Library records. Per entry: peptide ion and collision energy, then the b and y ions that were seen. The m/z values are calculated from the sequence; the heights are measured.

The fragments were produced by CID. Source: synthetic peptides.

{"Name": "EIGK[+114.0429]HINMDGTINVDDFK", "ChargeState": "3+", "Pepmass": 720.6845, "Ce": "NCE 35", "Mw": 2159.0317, "ms2": {"243.134": [50, "b2"],"294.181": [320, "y2"],"300.155": [20, "b3"],"312.155": [20, "y5 2+"],"340.180": [20, "b5 2+"],"369.177": [40, "y6 2+"],"409.208": [100, "y3"],"425.719": [80, "y7 2+"],"453.743": [40, "b7 2+"],"476.243": [40, "y8 2+"],"504.753": [50, "y9 2+"],"519.263": [60, "b8 2+"],"524.235": [290, "y4"],"542.293": [30, "b4"],"562.267": [50, "y10 2+"],"576.777": [170, "b9 2+"],"605.288": [70, "b10 2+"],"623.304": [290, "y5"],"627.787": [90, "y11 2+"],"655.812": [170, "b11 2+"],"679.352": [40, "b5"],"684.809": [140, "y12 2+"],"712.354": [270, "b12 2+"],"737.346": [999, "y6"],"741.351": [40, "y13 2+"],"769.375": [80, "b13 2+"],"792.436": [130, "b6"],"809.880": [340, "y14 2+"],"818.909": [80, "b14 2+"],"850.430": [799, "y7"],"876.423": [70, "b15 2+"],"906.479": [120, "b7"],"930.949": [60, "y15 2+"],"933.936": [180, "b16 2+"],"951.478": [190, "y8"],"959.460": [689, "y16 2+"],"1007.470": [60, "b17 2+"],"1008.500": [490, "y9"],"1016.002": [180, "y17 2+"],"1037.520": [50, "b8"],"1123.527": [220, "y10"],"1152.547": [20, "b9"],"1209.568": [20, "b10"],"1254.567": [50, "y11"],"1368.610": [20, "y12"]}}

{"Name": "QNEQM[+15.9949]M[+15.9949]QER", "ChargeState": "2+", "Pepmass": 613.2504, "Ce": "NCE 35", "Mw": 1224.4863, "ms2": {"175.119": [91, "y1"],"243.109": [45, "b2"],"304.162": [500, "y2"],"363.649": [136, "y5 2+"],"372.151": [136, "b3"],"427.678": [954, "y6 2+"],"432.220": [363, "y3"],"492.200": [545, "y7 2+"],"549.221": [636, "y8 2+"],"579.255": [999, "y4"],"647.245": [91, "b5"],"726.291": [681, "y5"],"794.281": [182, "b6"],"854.349": [272, "y6"],"922.339": [45, "b7"],"983.392": [227, "y7"],"1051.382": [91, "b8"],"1097.435": [45, "y8"]}}

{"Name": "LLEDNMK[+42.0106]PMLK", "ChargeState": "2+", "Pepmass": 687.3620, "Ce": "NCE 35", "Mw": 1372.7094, "ms2": {"227.175": [60, "b2"],"356.218": [20, "b3"],"471.245": [60, "b4"],"557.767": [20, "b9 2+"],"574.278": [170, "y9 2+"],"585.288": [60, "b5"],"614.309": [10, "b10 2+"],"630.820": [130, "y10 2+"],"658.396": [999, "y5"],"716.328": [180, "b6"],"789.436": [150, "y6"],"903.479": [150, "y7"],"1018.506": [240, "y8"],"1147.549": [370, "y9"],"1227.611": [150, "b10"]}}